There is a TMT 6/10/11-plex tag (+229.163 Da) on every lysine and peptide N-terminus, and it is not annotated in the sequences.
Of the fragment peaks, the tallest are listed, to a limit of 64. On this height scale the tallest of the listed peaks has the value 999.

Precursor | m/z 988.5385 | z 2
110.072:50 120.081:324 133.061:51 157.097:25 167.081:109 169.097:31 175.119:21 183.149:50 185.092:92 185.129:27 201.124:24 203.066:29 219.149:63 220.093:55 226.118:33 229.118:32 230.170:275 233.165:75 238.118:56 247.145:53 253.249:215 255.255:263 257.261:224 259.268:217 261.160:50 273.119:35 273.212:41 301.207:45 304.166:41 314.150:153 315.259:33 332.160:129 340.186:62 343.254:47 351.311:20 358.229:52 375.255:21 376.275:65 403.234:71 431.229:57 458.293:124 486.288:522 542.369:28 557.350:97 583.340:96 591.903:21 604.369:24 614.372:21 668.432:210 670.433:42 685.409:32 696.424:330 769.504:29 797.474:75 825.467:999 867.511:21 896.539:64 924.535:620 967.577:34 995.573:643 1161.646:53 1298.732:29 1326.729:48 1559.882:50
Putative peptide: AGQPIEVAPSFVFLASN
Posterior probability: 99%
Modifications: only the fixed ones
Precursor error: +0.3 ppm
Explained intensity: 77%
Backbone bonds with an ion: 11 of 16
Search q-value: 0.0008
From protein: NADPH-dependent aldehyde reductase 1 (KIW84_030484, A0A9D4XPH4)
Position in protein: 256-272
Organism: Pisum sativum
Observed mass: 1975.062 Da
Explained peaks:
m/z 120.081: imm. F
m/z 133.061: y1
m/z 157.097: PS-CO internal
m/z 167.081: PS-H2O internal
m/z 169.097: AP internal
m/z 185.092: PS internal
m/z 185.129: LA internal
m/z 201.124: EV-CO internal
m/z 203.066: y2-NH3
m/z 219.149: FV-CO internal
m/z 220.093: y2
m/z 226.118: QP internal
m/z 229.118: EV internal
m/z 230.170: tag ion
m/z 233.165: FL-CO internal
m/z 247.145: FV internal
m/z 261.160: FL internal
m/z 273.119: y3-H2O
m/z 273.212: a1
m/z 301.207: b1
m/z 314.150: PSF-H2O internal
m/z 332.160: PSF internal
m/z 340.186: PIE internal
m/z 358.229: b2
m/z 431.229: PSFV internal
m/z 458.293: a3
m/z 486.288: b3
m/z 583.340: b4
m/z 668.432: a5
m/z 696.424: b5
m/z 797.474: a6
m/z 825.467: b6
m/z 896.539: a7
m/z 924.535: b7
m/z 967.577: a8
m/z 995.573: b8
m/z 1161.646: b10-H2O
m/z 1298.732: a11
m/z 1326.729: b11

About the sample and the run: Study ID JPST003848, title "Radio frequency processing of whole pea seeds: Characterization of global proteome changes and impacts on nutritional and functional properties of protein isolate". Sample species: Lathyrus oleraceus subsp. oleraceus. Experimental condition: material: seed protein isolate. Proteolysis: trypsin. Instrument of acquisition: Q Exactive.